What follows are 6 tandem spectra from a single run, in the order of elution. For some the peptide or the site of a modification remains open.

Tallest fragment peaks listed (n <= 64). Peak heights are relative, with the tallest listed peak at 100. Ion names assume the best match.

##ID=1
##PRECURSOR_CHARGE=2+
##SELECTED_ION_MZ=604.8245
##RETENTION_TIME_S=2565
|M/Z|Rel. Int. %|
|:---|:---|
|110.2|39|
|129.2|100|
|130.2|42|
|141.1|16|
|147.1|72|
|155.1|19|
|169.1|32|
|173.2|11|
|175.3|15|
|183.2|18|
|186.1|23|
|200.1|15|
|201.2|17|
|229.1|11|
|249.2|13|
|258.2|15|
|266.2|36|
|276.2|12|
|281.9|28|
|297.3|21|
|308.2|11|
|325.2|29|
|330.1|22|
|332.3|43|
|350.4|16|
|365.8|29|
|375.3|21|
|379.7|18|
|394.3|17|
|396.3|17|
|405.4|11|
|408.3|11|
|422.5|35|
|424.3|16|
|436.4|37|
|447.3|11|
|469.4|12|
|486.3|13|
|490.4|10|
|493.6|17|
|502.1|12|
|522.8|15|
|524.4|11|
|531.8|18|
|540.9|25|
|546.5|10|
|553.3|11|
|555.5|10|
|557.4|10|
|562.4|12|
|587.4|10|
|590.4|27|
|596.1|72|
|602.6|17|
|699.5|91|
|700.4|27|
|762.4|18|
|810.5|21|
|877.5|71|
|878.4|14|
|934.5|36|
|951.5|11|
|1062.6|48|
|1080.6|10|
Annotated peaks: y1+ +K at 147.1, y3+ +GK at 332.3, y4+ +D at 447.3, b2+ +(+26)-VG at 183.2, b3+ +F at 330.1, b4+ +R at 486.3, b6+ +FE at 762.4, b7+ +D at 877.5, b8+ +G at 934.5, b9+ +K at 1062.6, y1-H2O+ at 129.2, a2+ at 155.1, precursor-H2O++ at 596.1, b7+ 13C at 878.4
Interpretation: (+26)-VGFRFEDGKK (prob. 75%)
Observed mass: 1207.634 Da

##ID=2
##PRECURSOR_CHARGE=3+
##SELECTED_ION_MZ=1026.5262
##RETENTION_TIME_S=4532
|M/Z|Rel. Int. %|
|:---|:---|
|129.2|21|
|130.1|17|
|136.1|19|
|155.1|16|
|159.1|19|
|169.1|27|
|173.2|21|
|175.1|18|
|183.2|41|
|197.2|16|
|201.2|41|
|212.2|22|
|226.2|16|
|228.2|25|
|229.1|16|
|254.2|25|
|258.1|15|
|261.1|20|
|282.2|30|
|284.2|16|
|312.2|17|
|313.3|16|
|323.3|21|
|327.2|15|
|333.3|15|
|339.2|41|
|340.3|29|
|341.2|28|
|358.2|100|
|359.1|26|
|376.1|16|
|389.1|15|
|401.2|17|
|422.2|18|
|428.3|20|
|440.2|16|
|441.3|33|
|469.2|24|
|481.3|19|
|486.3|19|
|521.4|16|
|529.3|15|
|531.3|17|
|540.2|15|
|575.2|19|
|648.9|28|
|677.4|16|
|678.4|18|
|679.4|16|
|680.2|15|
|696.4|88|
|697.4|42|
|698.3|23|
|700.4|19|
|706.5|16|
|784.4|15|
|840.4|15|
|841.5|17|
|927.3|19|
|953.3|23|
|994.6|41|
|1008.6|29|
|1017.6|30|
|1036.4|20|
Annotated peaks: y2+ +NK at 261.1, y3+ +P at 358.2, y4+ +Q at 486.3, y6+ +PL at 696.4, b2+ +VT at 201.2, b4+ +VT at 401.2, y1-H2O+ at 129.2, y4-NH3+ at 469.2, y6-H2O+ at 678.4, b2-H2O+ at 183.2, b3-H2O+ at 282.2, b5-H2O+ at 440.2, a2+ at 173.2, imm. Y at 136.1, y3+ 13C at 359.1, y6+ 13C at 697.4
Interpretation: VTVTGMGMVM(ox)RPITEPGVYSSGIPLQPNK via the M+2 peak (prob. 45%); or VTVTGMGM(ox)VMRPITEPGVYSSGIPLQPNK via the M+2 peak (prob. 30%); or VTVTGM(ox)GMVMRPITEPGVYSSGIPLQPNK via the M+2 peak (prob. 10%)
The doubt is over which residue is modified.
Observed mass: 3076.557 Da (M+2 peak)

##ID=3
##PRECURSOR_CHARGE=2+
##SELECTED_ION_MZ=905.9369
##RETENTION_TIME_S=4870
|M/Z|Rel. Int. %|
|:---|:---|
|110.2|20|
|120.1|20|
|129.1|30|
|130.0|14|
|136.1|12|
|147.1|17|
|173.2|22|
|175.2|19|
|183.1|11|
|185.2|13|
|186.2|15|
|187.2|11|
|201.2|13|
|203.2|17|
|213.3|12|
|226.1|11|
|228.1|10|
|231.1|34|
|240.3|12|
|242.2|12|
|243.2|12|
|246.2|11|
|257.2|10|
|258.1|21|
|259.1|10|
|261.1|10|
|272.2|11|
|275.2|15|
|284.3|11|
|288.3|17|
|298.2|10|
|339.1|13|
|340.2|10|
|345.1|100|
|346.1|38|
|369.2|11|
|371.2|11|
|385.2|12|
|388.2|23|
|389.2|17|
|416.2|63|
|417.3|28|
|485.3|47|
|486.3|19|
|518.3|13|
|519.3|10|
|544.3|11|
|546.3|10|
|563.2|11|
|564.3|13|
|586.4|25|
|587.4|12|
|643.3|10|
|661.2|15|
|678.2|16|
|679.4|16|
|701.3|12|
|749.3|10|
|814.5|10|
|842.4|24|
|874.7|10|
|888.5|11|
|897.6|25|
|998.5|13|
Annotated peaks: y1+ +K at 147.1, y2+ +Q at 275.2, y4+ +PL at 485.3, y5+ +T at 586.4, y6+ +D at 701.3, y7+ +L at 814.5, b2+ +(+26)-FG at 231.1, b3+ +N at 345.1, b4+ +A at 416.2, b5+ +F at 563.2, b6+ +D at 678.2, b7+ +A at 749.3, y1-H2O+ at 129.1, y2-H2O+ at 257.2, y2-NH3+ at 258.1, y3-NH3+ at 371.2, b5-NH3+ at 546.3, b6-NH3+ at 661.2, a2+ at 203.2, y3+ or a4+ at 388.2, imm. F at 120.1, y4+ 13C at 486.3, y5+ 13C at 587.4
Interpretation: (+26)-FGNAFDATM(ox)LDTPLQK (prob. 90%)
Error: -0.8 ppm | Bond coverage: 12 of 15 | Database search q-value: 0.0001 | Protein match: Peptidase M15 (SPN3US_0158, G5DEQ1) | Observed mass: 1809.859 Da

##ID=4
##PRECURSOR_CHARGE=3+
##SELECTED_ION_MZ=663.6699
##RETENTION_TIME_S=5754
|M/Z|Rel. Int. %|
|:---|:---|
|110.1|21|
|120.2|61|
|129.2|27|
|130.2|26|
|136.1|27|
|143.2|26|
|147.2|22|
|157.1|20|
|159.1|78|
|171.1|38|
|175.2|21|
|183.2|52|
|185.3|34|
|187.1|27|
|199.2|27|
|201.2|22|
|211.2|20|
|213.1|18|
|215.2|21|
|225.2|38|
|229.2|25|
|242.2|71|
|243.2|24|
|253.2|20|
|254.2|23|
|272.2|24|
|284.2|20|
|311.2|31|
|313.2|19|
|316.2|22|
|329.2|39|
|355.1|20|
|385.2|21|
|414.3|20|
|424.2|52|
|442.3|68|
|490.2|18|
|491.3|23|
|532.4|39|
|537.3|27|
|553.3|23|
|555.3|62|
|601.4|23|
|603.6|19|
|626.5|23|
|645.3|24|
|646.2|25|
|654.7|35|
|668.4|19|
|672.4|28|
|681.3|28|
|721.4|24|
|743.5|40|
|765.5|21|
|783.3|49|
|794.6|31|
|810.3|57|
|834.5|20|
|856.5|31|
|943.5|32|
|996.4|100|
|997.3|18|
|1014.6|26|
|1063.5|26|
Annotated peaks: y1+ +K at 147.2, y3+ +NY at 424.2, y4+ +E at 553.3, y5+ +Q at 681.3, y6+ +E at 810.3, y7+ +W at 996.4, b2+ +(ac)-TQ at 272.2, b3+ +G at 329.2, b4+ +L at 442.3, b6+ +LL at 668.4, b11++ at 654.7, b2-H2O+ at 254.2, b3-H2O+ at 311.2, b5-H2O+ at 537.3, a4+ at 414.3, b5+ or y8++ at 555.3, y12-H2O++ or b7-H2O+ at 765.5, b7+ or b13++ at 783.3, imm. Y at 136.1, imm. W at 159.1, y7+ 13C at 997.3
Interpretation: (ac)-TQGLLLDPIWEQENYK (prob. 90%)
Error: -0.6 ppm | Bond coverage: 10 of 15 | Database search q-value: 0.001 | Protein match: Putative major capsid protein (SPN3US_0075, G5DEG8) | Observed mass: 1987.988 Da

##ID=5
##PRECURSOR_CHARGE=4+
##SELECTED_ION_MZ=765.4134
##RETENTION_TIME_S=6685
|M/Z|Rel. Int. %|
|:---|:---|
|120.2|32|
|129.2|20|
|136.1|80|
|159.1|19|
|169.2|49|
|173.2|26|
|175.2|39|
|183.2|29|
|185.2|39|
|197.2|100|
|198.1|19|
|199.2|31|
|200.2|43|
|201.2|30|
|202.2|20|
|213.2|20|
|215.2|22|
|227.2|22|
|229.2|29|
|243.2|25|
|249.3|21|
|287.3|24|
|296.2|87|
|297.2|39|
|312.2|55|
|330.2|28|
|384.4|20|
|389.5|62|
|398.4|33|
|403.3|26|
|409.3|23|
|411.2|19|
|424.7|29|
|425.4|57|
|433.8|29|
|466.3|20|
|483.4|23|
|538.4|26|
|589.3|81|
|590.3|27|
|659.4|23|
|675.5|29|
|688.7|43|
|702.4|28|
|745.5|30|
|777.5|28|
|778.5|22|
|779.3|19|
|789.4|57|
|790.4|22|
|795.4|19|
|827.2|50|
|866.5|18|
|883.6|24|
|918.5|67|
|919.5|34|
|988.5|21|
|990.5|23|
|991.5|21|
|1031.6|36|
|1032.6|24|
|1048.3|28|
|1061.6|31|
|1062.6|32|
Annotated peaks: y1+ +R at 175.2, y2+ +H at 312.2, y3+ +I at 425.4, y3++ at 213.2, y4+ +L at 538.4, y5+ +H at 675.5, y8+ +SEV at 990.5, y9+ +A at 1061.6, y15+++ at 589.3, y16++ +A at 918.5, y21+++ at 789.4, b2+ +(+26)-VA at 197.2, b3+ +V at 296.2, b4+ +I at 409.3, b5+ +G at 466.3, b9+ at 795.4, b10+ +A at 866.5, b9-H2O+ at 777.5, a2+ at 169.2, imm. Y at 136.1
Interpretation: (+26)-VAVIGGGNTAVEEALYLSNIASEVHLIHR (prob. 90%)
Error: -0.1 ppm | Bond coverage: 16 of 28 | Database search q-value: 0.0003 | Observed mass: 3057.624 Da

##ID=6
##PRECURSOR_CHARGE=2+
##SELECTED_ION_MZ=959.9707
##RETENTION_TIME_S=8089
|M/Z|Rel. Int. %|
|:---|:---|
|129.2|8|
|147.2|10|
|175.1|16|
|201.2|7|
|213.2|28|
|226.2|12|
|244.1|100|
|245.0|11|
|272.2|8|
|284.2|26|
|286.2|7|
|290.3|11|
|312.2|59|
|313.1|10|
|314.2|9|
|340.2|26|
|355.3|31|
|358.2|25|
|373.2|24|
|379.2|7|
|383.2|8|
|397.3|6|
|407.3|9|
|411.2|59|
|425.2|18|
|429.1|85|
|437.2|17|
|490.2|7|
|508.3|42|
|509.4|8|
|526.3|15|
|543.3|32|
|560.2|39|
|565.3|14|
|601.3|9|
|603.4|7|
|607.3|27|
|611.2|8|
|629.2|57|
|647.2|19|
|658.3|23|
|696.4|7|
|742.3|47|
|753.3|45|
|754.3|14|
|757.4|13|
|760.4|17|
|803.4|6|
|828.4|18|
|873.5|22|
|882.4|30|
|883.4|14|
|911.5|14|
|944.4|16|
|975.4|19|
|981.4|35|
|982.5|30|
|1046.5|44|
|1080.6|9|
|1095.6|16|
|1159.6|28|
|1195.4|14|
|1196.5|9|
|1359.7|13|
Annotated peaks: y1+ +K at 147.2, y2+ +P at 244.1, y3+ +E at 373.2, y5+ +GL at 543.3, y6+ +D at 658.3, y7+ +V at 757.4, y8+ +A at 828.4, y9+ +M(ox) at 975.4, y10+ +A at 1046.5, y11+ +L at 1159.6, y13+ +SL at 1359.7, b3+ +C(pyrocam)LT at 358.2, b4+ +A at 429.1, b5+ +M at 560.2, b6+ +S at 647.2, b7+ +L at 760.4, b8+ +L at 873.5, b9+ +A at 944.4, y1-H2O+ at 129.2, y2-H2O+ at 226.2, y5-NH3+ at 526.3, b3-H2O+ at 340.2, b4-H2O+ at 411.2, b6-H2O+ at 629.2, b7-H2O+ at 742.3
Interpretation: C(pyrocam)LTAMSLLAM(ox)AVDGLEPK (prob. 70%)
Observed mass: 1917.927 Da

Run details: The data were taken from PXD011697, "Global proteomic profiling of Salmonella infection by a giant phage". The sample was obtained from Salmonella phage SPN3US. Sample conditions: material: cells; medium: M9CA medium with glucose. enzyme=trypsin. These spectra were measured on Orbitrap Fusion Lumos. Fragment masses are of low resolution, good to about 0.5 m/z.